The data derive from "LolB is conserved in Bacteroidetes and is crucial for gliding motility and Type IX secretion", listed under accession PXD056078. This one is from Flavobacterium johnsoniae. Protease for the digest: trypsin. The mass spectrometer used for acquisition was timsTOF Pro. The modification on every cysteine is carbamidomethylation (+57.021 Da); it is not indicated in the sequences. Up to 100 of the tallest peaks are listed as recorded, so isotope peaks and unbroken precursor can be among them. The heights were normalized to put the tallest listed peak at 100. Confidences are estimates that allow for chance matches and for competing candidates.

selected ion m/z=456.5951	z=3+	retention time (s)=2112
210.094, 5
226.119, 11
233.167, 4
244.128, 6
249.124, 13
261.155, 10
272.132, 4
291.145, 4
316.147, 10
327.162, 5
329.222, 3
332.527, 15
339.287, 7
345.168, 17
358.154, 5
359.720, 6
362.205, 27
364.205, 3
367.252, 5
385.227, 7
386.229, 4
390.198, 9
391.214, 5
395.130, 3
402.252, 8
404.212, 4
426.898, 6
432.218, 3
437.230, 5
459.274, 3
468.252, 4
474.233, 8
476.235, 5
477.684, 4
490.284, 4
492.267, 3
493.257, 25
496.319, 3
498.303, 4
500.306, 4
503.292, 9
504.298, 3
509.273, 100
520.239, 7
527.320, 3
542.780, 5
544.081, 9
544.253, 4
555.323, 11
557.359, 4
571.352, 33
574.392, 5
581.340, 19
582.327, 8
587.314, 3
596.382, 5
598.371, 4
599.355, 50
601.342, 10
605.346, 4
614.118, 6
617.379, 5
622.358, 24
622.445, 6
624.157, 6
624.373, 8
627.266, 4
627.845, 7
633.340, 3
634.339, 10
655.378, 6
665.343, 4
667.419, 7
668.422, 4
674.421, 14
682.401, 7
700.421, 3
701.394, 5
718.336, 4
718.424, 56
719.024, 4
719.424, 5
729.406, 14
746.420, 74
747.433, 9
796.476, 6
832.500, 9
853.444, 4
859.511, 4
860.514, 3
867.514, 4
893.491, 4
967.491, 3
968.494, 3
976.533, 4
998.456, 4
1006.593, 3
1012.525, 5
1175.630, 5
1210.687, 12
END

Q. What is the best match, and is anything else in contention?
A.
- LIRDTFIFTNK (confidence 0.99)

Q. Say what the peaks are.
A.
244.13 y2-17
249.12 int TF
261.16 y2
362.21 y3
493.26 y8^2
498.30 b4
509.27 y4
581.34 b5-18
582.33 b5-17
599.36 b5
622.36 y5
627.85 y10^2
718.42 a6
719.42 a6 M+1
729.41 b6-17
746.42 b6
853.44 y7-17
859.51 b7
860.51 b7 M+1
967.49 y8-18
968.49 y8-18 M+1
1006.59 b8

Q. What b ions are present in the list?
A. b4, b5, b6, b7 and b8.

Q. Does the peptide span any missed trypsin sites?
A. Missed cleavage count: 1; located after R3.